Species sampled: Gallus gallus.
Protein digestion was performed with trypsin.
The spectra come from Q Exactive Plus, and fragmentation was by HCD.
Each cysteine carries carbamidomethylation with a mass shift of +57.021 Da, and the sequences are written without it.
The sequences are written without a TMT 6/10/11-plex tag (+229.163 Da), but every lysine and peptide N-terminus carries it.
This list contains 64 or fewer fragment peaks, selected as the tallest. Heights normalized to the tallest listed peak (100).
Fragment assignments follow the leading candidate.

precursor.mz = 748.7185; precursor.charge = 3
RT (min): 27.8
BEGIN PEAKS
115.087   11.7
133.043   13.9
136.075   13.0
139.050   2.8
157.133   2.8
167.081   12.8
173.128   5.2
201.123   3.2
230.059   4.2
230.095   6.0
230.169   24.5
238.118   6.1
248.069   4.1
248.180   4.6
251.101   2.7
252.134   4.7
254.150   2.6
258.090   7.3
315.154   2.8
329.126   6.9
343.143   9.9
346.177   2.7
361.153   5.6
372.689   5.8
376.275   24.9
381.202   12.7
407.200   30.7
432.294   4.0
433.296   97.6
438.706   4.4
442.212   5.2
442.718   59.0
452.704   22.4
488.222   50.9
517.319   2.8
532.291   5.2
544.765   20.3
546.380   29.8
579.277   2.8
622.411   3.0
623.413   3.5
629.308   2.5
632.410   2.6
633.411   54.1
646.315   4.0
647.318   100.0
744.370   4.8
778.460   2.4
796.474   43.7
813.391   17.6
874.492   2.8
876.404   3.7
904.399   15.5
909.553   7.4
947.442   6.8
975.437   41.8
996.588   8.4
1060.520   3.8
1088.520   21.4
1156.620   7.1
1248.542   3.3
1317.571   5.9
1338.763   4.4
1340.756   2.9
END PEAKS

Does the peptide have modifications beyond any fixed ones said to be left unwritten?
No, none.

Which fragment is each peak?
{"376.275": "y1 +K", "433.296": "y2 +G", "546.380": "y3 +I", "633.411": "y4 +S", "796.474": "y5 +Y", "909.553": "y6 +L", "996.588": "y7 +S", "1156.620": "y8 +C", "532.291": "b4", "647.318": "b5 +D", "744.370": "b6 +P", "904.399": "b7 +C", "975.437": "b8 +A", "1088.520": "b9 +L", "1248.542": "b10 +C", "778.460": "y5-H2O", "629.308": "b5-H2O", "1317.571": "b11-H2O", "876.404": "a7", "947.442": "a8", "1060.520": "a9", "173.128": "int(SL-CO)", "201.123": "int(SL)", "230.059": "int(CS-H2O)", "230.095": "int(PC-CO)", "248.069": "int(CS)", "251.101": "int(YS)", "258.090": "int(PC)", "329.126": "int(PCA)", "343.143": "int(LCS-H2O)", "361.153": "int(LCS)", "442.212": "int(PCAL)", "133.043": "immonium C(cam)", "136.075": "immonium Y", "230.169": "whole tag"}

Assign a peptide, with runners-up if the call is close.
GGSTDPCALCSLYSIGK, secure